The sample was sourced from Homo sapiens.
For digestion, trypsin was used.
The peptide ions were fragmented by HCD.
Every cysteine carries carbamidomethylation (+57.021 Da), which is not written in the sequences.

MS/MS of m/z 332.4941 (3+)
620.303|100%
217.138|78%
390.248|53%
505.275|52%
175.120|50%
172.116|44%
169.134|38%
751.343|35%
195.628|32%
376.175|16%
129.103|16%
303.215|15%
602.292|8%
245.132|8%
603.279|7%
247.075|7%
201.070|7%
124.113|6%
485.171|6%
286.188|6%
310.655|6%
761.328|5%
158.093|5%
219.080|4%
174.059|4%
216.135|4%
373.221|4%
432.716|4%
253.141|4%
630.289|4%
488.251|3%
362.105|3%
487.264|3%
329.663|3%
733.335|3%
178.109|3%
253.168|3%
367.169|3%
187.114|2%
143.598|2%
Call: MIMDDSKR - confident, 99%
Modified residues: none
Theoretical neutral mass: 994.4576 Da
Precursor error: +2.9 ppm
Intensity explained: 79%
Source protein: Neuropilin-1 (NRP1, O14786)
Precursor neutral mass: 994.460 Da
Order taken from the database: none
Explained peaks: 143.598 y2-NH3²⁺, 158.093 y1-NH3, 175.120 y1, 187.114 y3-NH3²⁺, 195.628 y3²⁺, 216.135 int SK, 217.138 a2, 219.080 int MD-CO, 245.132 b2, 247.075 int MD, 253.141 y4²⁺, 286.188 y2-NH3, 303.215 y2, 310.655 y5²⁺, 362.105 int MDD, 367.169 y6-H2O²⁺, 373.221 y3-NH3, 376.175 b3, 390.248 y3, 432.716 y7²⁺, 487.264 y4-H2O, 488.251 y4-NH3, 505.275 y4, 602.292 y5-H2O, 603.279 y5-NH3, 620.303 y5, 733.335 y6-H2O, 751.343 y6